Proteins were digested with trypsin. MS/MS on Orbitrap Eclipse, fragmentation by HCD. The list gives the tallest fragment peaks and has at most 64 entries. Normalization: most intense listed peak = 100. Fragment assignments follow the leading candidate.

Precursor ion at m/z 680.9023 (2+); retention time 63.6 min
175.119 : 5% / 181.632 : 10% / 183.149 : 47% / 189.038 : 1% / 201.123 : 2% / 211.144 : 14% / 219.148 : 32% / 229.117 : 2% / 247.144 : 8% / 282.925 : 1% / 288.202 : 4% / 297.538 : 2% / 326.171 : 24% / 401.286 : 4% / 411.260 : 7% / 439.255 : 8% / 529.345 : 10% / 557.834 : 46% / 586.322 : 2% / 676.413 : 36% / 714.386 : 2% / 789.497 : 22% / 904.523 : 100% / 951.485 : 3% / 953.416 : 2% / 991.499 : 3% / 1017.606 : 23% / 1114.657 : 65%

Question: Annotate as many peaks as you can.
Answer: y1 +R = 175.119 | y2 +I = 288.202 | y3 +I = 401.286 | y4 +Q = 529.345 | y5 +F = 676.413 | y6 +I = 789.497 | y7 +D = 904.523 | y8 +I = 1017.606 | y9 +P = 1114.657 | y9 2+ = 557.834 | b2 +FV = 247.144 | a2 = 219.148 | int PI-CO = 183.149 | int ID-CO = 201.123 | int PI = 211.144 | int ID = 229.117 | int PID = 326.171 | int PIDI = 439.255 | int PIDIF = 586.322

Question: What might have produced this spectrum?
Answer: FVPIDIFQIIR, confident, 99%

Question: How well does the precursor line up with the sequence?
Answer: The m/z should be 680.9030 in theory, so the error is -1.0 ppm.

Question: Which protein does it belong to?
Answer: Regulatory protein SIR3 (SIR3, P06701), residues 184 to 194.

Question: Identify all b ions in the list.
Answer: b2.